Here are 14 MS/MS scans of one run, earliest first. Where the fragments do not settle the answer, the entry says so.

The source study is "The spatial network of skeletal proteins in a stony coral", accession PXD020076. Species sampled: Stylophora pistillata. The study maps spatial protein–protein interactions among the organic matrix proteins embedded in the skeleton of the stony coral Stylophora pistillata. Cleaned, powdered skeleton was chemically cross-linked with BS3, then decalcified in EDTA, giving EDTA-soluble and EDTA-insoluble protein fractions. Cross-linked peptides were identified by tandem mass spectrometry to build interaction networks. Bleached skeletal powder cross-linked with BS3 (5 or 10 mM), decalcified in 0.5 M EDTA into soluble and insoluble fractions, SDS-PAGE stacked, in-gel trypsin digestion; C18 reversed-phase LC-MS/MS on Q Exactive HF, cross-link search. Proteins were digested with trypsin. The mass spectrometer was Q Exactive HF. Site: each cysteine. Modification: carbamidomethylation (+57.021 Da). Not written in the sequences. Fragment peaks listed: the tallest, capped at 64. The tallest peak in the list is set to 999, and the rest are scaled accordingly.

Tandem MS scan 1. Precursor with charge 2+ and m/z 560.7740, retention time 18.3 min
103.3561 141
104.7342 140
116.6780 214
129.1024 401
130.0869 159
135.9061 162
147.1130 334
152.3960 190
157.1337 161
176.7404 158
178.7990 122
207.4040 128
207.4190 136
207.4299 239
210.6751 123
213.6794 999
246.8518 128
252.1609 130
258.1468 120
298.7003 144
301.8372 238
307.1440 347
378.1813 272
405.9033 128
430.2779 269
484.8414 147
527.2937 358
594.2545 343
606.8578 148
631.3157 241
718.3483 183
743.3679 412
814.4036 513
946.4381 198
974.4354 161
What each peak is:
y1 +K 147.1130
y2 +C 307.1440
y3 +A 378.1813
y5 +SE 594.2545
b5 527.2937
b7 +SE 743.3679
b8 +A 814.4036
b9 +C 974.4354
y1-H2O 129.1024
y1-NH3 130.0869
a2 157.1337
a9 946.4381
ID: ALARN[Deamidated]SEACK
Confidence in the match: medium, 75%
Other candidates: other, very low, 25%

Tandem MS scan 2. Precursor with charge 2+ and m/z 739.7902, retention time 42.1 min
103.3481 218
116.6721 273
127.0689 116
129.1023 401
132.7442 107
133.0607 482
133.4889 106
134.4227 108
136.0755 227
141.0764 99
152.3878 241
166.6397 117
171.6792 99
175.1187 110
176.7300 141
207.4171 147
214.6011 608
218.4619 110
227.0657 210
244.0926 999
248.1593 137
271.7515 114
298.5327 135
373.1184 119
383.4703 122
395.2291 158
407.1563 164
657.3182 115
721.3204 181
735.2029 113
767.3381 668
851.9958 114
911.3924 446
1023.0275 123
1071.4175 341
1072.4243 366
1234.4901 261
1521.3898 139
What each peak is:
y2 +TK 248.1593
y3 +F 395.2291
y6 +PCD 767.3381
y8 +GS 911.3924
y9 +C 1071.4175
y10 +Y 1234.4901
b2 +DQ 244.0926
b3 +Y 407.1563
y1-H2O 129.1023
b2-NH3 227.0657
internal-PCD 373.1184
immonium Y 136.0755
y9 isotope 1072.4243
ID: DQYCGSPCDFTK via the M+1 peak
Confidence in the match: high, 99%
Calculated mass: 1476.5650 Da | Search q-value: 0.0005

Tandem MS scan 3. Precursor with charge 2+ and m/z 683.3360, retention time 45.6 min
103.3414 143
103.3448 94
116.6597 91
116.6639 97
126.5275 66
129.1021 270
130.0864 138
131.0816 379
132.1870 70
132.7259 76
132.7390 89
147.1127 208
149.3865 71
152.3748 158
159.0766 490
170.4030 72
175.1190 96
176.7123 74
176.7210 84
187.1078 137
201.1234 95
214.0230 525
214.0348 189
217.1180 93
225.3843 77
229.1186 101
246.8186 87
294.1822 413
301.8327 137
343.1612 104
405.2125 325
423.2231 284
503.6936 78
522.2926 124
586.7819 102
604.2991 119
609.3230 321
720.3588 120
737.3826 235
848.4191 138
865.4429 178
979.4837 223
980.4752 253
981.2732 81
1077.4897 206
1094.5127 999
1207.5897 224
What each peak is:
y1 +K 147.1127
y2 +F 294.1822
y3 +E 423.2231
y4 +V 522.2926
y5 +S 609.3230
y6 +Q 737.3826
y7 +Q 865.4429
y8 +N 979.4837
y9 +N[Deamidated] 1094.5127
y10 +L 1207.5897
y10++ 604.2991
b2 +SA 159.0766
y1-H2O 129.1021
y1-NH3 130.0864
y3-H2O 405.2125
y6-NH3 720.3588
y7-NH3 848.4191
y9-NH3 1077.4897
a2 131.0816
internal-SV 187.1078
internal-LN[Deamidated]-CO 201.1234
internal-LN[Deamidated] 229.1186
internal-LN[Deamidated]N 343.1612
ID: SALN[Deamidated]NQQSVEFK
Confidence in the match: medium, 65%
Other candidates: SALNN[Deamidated]QQSVEFK, very low, 35%

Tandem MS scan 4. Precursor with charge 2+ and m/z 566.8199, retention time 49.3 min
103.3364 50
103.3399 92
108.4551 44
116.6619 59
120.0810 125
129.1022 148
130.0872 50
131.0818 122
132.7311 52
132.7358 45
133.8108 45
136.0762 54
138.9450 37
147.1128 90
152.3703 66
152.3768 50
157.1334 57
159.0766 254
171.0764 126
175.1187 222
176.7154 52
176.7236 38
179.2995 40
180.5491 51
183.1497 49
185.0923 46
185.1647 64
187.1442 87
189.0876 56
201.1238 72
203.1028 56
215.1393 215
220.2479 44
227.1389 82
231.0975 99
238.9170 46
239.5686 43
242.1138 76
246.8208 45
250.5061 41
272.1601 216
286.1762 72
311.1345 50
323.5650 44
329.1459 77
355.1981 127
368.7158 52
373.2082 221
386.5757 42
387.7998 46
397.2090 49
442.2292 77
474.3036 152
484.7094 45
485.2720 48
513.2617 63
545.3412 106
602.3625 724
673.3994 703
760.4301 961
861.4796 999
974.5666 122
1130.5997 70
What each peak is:
y1 +R 175.1187
y4 +SLV 474.3036
y5 +A 545.3412
y6 +G 602.3625
y7 +A 673.3994
y8 +S 760.4301
y9 +T 861.4796
y10 +I 974.5666
b2 +SA 159.0766
b3 +I 272.1601
b4 +T 373.2082
b4-H2O 355.1981
b5-H2O 442.2292
b6-H2O 513.2617
a2 131.0818
internal-TS-H2O 171.0764
internal-IT-CO 187.1442
internal-TS 189.0876
internal-SL 201.1238
internal-IT 215.1393
internal-AIT 286.1762
ID: SAITSAGASLVR
Confidence in the match: high, 99%
Calculated mass: 1131.6248 Da | Error: +0.4 ppm | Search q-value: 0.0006 | Specificity: one end was not made by the enzyme

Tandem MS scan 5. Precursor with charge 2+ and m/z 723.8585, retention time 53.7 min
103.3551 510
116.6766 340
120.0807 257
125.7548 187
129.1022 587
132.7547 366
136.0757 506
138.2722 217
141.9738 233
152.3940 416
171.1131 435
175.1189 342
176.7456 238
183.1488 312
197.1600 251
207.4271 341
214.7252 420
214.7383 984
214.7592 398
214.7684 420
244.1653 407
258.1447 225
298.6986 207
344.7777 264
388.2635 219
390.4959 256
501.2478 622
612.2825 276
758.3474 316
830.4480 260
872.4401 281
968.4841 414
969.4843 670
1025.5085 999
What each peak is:
y2 +PK 244.1653
y4 +PC 501.2478
y6 +QE 758.3474
y8 +PI 968.4841
y9 +G 1025.5085
b2 +IG 171.1131
b3 +S 258.1447
y1-H2O 129.1022
y5-H2O 612.2825
immonium Y 136.0757
y8 isotope 969.4843
ID: IGSYGPIQEPCPK via the M+1 peak
Confidence in the match: high, 99%
Calculated mass: 1444.7021 Da | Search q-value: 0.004

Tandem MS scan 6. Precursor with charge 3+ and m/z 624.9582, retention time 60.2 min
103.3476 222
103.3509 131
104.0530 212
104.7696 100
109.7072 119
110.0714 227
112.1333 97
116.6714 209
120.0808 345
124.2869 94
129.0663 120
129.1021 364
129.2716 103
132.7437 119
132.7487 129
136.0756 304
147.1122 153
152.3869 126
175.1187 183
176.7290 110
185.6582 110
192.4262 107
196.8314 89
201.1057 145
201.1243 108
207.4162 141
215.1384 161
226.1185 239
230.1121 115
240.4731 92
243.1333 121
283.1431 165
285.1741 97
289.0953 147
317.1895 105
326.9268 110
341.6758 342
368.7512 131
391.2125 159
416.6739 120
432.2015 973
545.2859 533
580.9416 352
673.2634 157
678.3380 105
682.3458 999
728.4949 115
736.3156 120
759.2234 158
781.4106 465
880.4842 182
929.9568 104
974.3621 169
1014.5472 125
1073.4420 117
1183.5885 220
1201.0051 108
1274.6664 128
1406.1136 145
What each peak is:
y1 +R 175.1187
y3 +PC 432.2015
y4 +L 545.2859
y5 +H 682.3458
y5++ 341.6758
y6 +V 781.4106
y6++ 391.2125
y7 +V 880.4842
y10 +DTS 1183.5885
y12++ +TA 678.3380
y15+++ +PQC 580.9416
b9-H2O 974.3621
b10-H2O 1073.4420
a2 201.1057
internal-PQ 226.1185
internal-QC 289.0953
internal-PQCTAD 673.2634
immonium M 104.0530
immonium H 110.0714
ID: MPQCTADTSVVHLPCR via the M+1 peak
Confidence in the match: high, 99%
Calculated mass: 1870.8488 Da | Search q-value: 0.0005

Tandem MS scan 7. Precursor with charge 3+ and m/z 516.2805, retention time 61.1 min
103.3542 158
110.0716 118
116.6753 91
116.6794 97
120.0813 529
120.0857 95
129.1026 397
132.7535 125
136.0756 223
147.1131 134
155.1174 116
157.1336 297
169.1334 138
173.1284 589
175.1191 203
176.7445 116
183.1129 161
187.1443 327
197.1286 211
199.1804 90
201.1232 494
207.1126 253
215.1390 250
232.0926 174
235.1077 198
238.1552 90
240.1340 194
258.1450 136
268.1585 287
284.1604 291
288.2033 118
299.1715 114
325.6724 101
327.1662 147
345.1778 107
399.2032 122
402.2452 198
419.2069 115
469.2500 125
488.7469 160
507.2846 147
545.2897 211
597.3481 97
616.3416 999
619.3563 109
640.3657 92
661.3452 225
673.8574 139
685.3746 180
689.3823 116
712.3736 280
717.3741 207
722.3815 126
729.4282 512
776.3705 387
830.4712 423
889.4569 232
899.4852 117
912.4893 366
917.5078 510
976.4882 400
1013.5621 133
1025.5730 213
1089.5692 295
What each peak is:
y1 +R 175.1191
y3 +PM[Oxidation] 419.2069
y5 +KN 661.3452
y6 +N[Deamidated] 776.3705
y7 +L 889.4569
y8 +S 976.4882
y8++ 488.7469
y9 +I 1089.5692
y9++ 545.2897
y12++ +GSI 673.8574
y13++ +S 717.3741
b2 +LS 201.1232
b3 +G 258.1450
b4 +S 345.1778
y4-CH4SO 469.2500
y5-CH4SO 597.3481
y6-CH4SO 712.3736
y8-CH4SO 912.4893
y9-CH4SO 1025.5730
y13-CH4SO++ 685.3746
b2-H2O 183.1129
b3-H2O 240.1340
b4-H2O 327.1662
b7-H2O 640.3657
a2 173.1284
internal-SGS 232.0926
ID: LSGSIISLN[Deamidated]KNPM[Oxidation]R
Confidence in the match: fairly high, 90%
Other candidates: LSGSIISLN[Deamidated]KNP[Oxidation]MR, very low, 5%
Calculated mass: 1545.8185 Da | Error: +0.8 ppm | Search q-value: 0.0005

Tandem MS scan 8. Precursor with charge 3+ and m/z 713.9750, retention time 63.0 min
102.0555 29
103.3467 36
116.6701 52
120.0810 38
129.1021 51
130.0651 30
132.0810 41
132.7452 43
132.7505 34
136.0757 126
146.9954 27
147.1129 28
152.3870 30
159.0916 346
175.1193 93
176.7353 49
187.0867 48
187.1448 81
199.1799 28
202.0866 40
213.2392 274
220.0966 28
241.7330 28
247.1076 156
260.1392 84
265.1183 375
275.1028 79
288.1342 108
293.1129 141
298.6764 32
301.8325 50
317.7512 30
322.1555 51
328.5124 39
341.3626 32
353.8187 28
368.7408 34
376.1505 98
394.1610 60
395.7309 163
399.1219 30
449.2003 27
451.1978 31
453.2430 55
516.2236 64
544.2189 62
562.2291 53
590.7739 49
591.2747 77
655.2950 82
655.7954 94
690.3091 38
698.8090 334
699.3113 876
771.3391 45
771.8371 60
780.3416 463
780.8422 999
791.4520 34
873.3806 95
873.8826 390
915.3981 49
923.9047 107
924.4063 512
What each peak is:
y1 +R 175.1193
y7++ 395.7309
y8++ +D 453.2430
y10++ +CD 590.7739
y11++ +E 655.2950
y12++ +S 698.8090
y13++ +Y 780.3416
y14++ +W 873.3806
y15++ +T 923.9047
b2 +EY 293.1129
b3 +T 394.1610
y13-H2O++ 771.3391
y15-NH3++ 915.3981
b2-H2O 275.1028
b3-H2O 376.1505
b4-H2O 562.2291
a1 102.0555
a2 265.1183
internal-YTW 451.1978
immonium Y 136.0757
immonium W 159.0916
y10++ isotope 591.2747
y11++ isotope 655.7954
y12++ isotope 699.3113
y13-H2O++ isotope 771.8371
y13++ isotope 780.8422
y14++ isotope 873.8826
y15++ isotope 924.4063
ID: EYTWYSECDDSRLTSAR via the M+1 peak
Confidence in the match: high, 99%
Calculated mass: 2137.9011 Da | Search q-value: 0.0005

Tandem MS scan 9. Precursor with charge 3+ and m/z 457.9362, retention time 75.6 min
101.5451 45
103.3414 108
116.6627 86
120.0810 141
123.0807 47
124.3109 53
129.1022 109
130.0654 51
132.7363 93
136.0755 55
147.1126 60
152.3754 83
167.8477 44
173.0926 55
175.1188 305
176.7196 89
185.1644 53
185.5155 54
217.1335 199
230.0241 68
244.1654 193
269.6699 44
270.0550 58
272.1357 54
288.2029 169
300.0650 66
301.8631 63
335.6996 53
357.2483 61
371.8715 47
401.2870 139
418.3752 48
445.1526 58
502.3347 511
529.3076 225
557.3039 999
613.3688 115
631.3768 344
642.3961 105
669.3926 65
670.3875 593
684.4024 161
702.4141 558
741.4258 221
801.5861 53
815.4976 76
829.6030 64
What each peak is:
y1 +R 175.1188
y2 +I 288.2029
y3 +I 401.2870
y4 +T 502.3347
y5 +E 631.3768
y6 +A 702.4141
y7 +I 815.4976
b2 +DR 272.1357
b5 +SVV 557.3039
b6 +I 670.3875
b6++ 335.6996
b7 +A 741.4258
y5-H2O 613.3688
y6-H2O 684.4024
a5 529.3076
a6 642.3961
ID: DRSVVIAETIIR
Confidence in the match: high, 99%
Calculated mass: 1370.7882 Da | Error: -1.0 ppm | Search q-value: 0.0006 | Specificity: one end was not made by the enzyme

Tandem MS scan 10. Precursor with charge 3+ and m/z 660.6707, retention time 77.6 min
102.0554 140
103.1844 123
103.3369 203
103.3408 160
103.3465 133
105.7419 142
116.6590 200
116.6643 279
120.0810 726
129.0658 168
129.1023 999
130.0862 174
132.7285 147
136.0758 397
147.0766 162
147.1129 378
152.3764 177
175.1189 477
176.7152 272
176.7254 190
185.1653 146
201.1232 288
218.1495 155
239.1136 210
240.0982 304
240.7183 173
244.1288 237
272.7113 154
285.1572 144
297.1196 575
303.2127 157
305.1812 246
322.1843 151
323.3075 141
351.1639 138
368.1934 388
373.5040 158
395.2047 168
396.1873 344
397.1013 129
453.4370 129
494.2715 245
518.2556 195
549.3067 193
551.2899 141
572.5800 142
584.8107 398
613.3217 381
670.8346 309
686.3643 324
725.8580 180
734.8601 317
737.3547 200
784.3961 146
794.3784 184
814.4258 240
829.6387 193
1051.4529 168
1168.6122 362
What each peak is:
y1 +K 147.1129
y2 +A 218.1495
y3 +S 305.1812
y5 +ML 549.3067
y6 +H 686.3643
y7 +Q 814.4258
y11 1168.6122
y11++ 584.8107
y12++ +G 613.3217
y13++ +N[Deamidated] 670.8346
y15++ +GA 734.8601
y16++ +V 784.3961
y1-H2O 129.1023
y1-NH3 130.0862
y2-NH3 201.1232
y15-H2O++ 725.8580
b2-H2O 239.1136
b2-NH3 240.0982
b3-NH3 297.1196
b4-H2O 395.2047
b4-NH3 396.1873
b5-H2O 494.2715
b6-H2O 551.2899
b8-H2O 737.3547
b9-H2O 794.3784
internal-GA 129.0658
internal-QGV 285.1572
ID: QQGVVGAN[Deamidated]GPGSLQHMLSAK
Confidence in the match: high, 99%
Calculated mass: 1978.9895 Da | Error: +0.4 ppm | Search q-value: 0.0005

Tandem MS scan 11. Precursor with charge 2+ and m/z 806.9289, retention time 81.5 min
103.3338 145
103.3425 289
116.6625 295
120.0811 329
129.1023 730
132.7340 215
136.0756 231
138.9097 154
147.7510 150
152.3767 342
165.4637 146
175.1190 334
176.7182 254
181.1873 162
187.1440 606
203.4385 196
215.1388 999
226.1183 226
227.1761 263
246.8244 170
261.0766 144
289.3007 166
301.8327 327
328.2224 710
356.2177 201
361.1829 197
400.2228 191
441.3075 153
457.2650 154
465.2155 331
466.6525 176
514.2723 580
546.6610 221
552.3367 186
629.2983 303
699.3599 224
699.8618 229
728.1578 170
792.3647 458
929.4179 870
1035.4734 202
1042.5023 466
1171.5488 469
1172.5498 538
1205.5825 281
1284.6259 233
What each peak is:
y1 +R 175.1190
y4 +NPQ 514.2723
y5 +D 629.2983
y6 +Y 792.3647
y7 +H 929.4179
y7++ 465.2155
y8 +L 1042.5023
y9 +E 1171.5488
y10 +L 1284.6259
y11++ +L 699.3599
b2 +TL 215.1388
b3 +L 328.2224
b4 +L 441.3075
b5-H2O 552.3367
a2 187.1440
internal-PQ 226.1183
internal-LL 227.1761
internal-LLE 356.2177
immonium Y 136.0756
y11++ isotope 699.8618
y9 isotope 1172.5498
ID: TLLLELHYDNPQR via the M+1 peak
Confidence in the match: high, 99%
Calculated mass: 1610.8417 Da | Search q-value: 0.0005

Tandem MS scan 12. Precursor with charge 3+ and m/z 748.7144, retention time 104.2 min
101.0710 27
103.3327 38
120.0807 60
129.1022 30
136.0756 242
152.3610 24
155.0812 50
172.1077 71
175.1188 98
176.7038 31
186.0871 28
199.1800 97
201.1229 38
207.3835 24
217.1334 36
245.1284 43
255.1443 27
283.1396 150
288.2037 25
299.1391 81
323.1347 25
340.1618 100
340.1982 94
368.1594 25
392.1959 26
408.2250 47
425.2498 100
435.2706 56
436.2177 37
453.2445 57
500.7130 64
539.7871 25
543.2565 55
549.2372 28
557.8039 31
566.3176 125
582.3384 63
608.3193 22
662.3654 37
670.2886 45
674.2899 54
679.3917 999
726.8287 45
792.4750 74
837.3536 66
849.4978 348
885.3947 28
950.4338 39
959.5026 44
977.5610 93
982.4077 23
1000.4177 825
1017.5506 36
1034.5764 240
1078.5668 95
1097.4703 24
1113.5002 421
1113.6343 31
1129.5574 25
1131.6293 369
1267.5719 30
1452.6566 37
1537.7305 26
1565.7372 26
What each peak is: none
ID: not identified

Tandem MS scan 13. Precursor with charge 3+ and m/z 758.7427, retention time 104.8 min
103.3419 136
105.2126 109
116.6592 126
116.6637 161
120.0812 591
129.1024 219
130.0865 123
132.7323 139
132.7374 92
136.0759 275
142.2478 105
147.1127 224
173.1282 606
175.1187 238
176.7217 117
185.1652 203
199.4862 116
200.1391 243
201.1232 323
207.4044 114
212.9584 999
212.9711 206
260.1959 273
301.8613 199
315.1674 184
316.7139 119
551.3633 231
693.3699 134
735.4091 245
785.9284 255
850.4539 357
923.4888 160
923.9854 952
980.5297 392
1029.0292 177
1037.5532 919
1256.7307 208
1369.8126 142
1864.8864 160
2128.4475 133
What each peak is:
y1 +R 175.1187
y13++ 735.4091
y14++ +T 785.9284
y15++ +E 850.4539
y16++ +F 923.9854
y17++ +L 980.5297
y18++ +N 1037.5532
b2 +SL 201.1232
b3 +N 315.1674
y18-NH3++ 1029.0292
a2 173.1282
immonium F 120.0812
ID: SLNLFETGIRGEGIQELLQ[Deamidated]R
Confidence in the match: low, 45%
Other candidates: SLNLFETGIRGEGIQ[Deamidated]ELLQR, very low, 35%; other, very low, 20%

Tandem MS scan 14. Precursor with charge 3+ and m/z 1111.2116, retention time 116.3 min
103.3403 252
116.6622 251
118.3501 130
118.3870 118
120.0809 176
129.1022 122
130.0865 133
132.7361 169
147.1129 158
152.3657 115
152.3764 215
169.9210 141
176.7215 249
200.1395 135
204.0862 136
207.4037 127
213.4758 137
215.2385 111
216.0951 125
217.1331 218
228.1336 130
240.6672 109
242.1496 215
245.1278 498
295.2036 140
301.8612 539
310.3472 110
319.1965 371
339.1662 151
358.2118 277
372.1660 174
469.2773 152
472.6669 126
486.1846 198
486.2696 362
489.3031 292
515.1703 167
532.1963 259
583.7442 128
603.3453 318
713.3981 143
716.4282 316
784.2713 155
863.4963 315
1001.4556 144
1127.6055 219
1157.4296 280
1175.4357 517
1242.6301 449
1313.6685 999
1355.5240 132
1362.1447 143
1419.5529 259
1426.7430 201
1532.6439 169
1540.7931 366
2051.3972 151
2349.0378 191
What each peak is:
y1 +K 147.1129
y3 +AT 319.1965
y5 +GL 489.3031
y6 +N 603.3453
y7 +I 716.4282
y8 +F 863.4963
b3 +QGW 372.1660
b4 +C 532.1963
y1-H2O 129.1022
y1-NH3 130.0865
b4-NH3 515.1703
internal-GLA 242.1496
internal-LQIN 469.2773
immonium F 120.0809
ID: QGWCPTADDSAPYLQINLADSYFINGLATK via the M+2 peak
Confidence in the match: medium, 80%
Other candidates: QGWCPTADDSAPYLQIN[Deamidated]LADSYFINGLATK via the M+1 peak, very low, 5%; other, very low, 15%